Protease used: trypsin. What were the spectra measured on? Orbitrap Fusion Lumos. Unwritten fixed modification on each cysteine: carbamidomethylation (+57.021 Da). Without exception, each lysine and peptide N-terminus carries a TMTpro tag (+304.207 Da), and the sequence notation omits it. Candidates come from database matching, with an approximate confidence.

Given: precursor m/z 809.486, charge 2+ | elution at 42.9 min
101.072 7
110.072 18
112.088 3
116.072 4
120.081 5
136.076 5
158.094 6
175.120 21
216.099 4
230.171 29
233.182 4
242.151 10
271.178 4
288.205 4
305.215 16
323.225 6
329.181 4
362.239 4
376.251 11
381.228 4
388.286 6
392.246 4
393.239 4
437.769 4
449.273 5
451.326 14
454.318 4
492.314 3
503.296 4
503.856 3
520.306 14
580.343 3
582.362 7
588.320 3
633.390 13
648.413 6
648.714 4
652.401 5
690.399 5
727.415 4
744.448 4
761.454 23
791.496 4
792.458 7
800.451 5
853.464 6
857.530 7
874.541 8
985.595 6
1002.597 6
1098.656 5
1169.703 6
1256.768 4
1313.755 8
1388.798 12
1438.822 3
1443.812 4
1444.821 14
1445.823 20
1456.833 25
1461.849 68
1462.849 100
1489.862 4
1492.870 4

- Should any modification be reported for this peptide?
  None to report.

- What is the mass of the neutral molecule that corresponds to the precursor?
  Neutral mass = 2 × (m/z − 1.00728) = 1616.957 Da.

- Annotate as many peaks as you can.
  - y1 +R, 175.120
- y2 +L, 288.205
- y4 +SQ, 503.296
- y6 +QL, 744.448
- y7 +L, 857.530
- y8 +Q, 985.595
- y9 +L, 1098.656
- y10 +A, 1169.703
- b1 +G, 362.239
- b2 +S, 449.273
- b3 +A, 520.306
- b4 +L, 633.390
- b5 +Q, 761.454
- b6 +L, 874.541
- b7 +Q, 1002.597
- y1-NH3, 158.094
- y2-NH3, 271.178
- y6-NH3, 727.415
- b10-NH3, 1313.755
- a3, 492.314
- internal-QLS, 329.181
- imm(Q), 101.072
- imm(R-NH3), 112.088
- whole tag, 305.215

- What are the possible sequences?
  * GSALQLQLSQLR	99%

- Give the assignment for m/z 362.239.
  At m/z 362.239 the ion is b1, which denotes the first residue (G), charge 1+.

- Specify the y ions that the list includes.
  y1, y2, y4, y6, y7, y8, y9 and y10.

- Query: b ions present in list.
  b1, b2, b3, b4, b5, b6 and b7.